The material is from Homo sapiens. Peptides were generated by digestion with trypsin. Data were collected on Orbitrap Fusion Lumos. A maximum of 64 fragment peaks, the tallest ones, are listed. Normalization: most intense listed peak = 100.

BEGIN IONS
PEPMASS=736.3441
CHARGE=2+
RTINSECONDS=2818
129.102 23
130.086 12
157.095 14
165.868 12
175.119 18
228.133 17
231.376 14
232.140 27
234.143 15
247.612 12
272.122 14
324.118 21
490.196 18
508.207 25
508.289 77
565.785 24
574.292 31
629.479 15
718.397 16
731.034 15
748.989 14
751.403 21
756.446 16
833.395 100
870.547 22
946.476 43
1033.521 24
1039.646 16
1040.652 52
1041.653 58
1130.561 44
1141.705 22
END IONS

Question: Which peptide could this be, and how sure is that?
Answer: EPDPSIC(cam)VVQDGR
Confidence: 99%

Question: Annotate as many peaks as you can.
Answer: 175.119 y1; 228.133 int. VQ; 232.140 y2; 324.118 b3-H2O; 508.207 b5-H2O; 565.785 y10^2+; 574.292 y5; 833.395 y7; 946.476 y8; 1033.521 y9; 1130.561 y10